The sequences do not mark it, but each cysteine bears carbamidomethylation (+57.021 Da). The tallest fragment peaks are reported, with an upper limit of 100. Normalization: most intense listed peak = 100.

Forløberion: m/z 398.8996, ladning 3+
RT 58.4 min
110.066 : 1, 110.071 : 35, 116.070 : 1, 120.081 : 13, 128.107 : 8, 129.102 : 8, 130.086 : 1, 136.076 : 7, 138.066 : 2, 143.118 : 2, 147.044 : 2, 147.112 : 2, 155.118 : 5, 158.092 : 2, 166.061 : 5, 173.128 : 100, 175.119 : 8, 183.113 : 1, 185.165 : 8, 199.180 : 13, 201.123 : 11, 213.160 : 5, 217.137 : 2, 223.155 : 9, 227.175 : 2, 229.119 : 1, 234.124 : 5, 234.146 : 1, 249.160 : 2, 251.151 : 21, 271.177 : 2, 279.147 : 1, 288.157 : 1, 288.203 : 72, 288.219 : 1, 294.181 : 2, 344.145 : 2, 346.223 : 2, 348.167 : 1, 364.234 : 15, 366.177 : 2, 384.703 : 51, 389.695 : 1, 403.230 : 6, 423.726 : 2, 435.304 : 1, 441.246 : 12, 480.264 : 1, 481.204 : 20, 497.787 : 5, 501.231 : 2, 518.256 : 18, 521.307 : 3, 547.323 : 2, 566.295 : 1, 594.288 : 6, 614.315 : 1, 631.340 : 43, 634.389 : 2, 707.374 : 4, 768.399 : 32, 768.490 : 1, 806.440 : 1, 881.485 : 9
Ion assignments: y1 = 175.119; y2 = 288.203; y3 = 403.230; y4 = 518.256; y5 = 631.340; y6 = 768.399; y6(2+) = 384.703; y7 = 881.485; y7(2+) = 441.246; y8(2+) = 497.787; y9(2+) = 547.323; b2 = 201.123; y1-NH3 = 158.092; y2-NH3 = 271.177; y4-NH3 = 501.231; y5-NH3 = 614.315; b2-H2O = 183.113; a2 = 173.128; int(VI-CO) = 185.165; int(IL-CO) = 199.180; int(VI) = 213.160; int(LH-CO) = 223.155; int(IL) = 227.175; int(LD) = 229.119; int(LH) = 251.151; int(LDD) = 344.145; int(ILH) = 364.234; int(HLD) = 366.177; int(HLDD) = 481.204; immonium H = 110.071
Best candidate: TVILHLDDLR (confident, 99%)
Cleavages seen: 9 of 9
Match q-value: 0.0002
Protein match: Anti-sigma factor antagonist (GQ588_07090, A0A857DIT9)
Observed mass: 1193.677 Da
Order taken from the database: none

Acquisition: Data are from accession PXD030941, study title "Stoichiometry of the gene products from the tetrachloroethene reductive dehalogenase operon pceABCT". Species of origin: Dehalobacter restrictus. Digested with trypsin. Note that the data were acquired on Orbitrap Exploris 480 with HCD fragmentation.